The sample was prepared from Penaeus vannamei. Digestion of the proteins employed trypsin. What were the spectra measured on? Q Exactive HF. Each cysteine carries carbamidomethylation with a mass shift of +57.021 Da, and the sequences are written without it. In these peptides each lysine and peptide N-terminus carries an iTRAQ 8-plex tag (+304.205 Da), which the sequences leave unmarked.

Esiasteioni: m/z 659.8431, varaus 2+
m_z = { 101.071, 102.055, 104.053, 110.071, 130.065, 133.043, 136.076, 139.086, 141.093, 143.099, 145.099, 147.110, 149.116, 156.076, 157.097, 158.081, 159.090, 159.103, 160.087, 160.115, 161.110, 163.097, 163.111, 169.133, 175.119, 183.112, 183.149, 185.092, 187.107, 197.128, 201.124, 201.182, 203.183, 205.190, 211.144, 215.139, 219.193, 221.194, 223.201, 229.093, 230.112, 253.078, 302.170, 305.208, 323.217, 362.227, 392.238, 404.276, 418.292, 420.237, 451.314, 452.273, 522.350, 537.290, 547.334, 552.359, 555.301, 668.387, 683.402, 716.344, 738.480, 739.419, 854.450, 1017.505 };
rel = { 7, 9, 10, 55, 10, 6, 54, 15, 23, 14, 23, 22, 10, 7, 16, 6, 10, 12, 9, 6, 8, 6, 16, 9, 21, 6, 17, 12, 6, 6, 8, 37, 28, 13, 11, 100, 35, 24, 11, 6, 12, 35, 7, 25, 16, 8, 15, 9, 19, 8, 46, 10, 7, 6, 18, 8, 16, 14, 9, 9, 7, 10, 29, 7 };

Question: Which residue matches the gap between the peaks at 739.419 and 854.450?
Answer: The gap equals 115.031 and corresponds to aspartate (D), which has a residue mass of 115.027.

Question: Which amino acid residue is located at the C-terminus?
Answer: Valine, V.

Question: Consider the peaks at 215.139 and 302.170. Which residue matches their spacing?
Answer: The gap comes to 87.031. The residue that fits is serine (S), residue mass 87.032.

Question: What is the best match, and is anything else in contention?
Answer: SYLADYSPV
P(correct): 99%

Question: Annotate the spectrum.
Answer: immonium Y = 136.076, y2-H2O = 197.128, y2 = 215.139, y3 = 302.170, tag ion = 305.208, b1 = 392.238, b2-H2O = 537.290, b2 = 555.301, b3 = 668.387, b4 = 739.419, b5 = 854.450, b6 = 1017.505

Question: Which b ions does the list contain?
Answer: b1, b2, b3, b4, b5 and b6.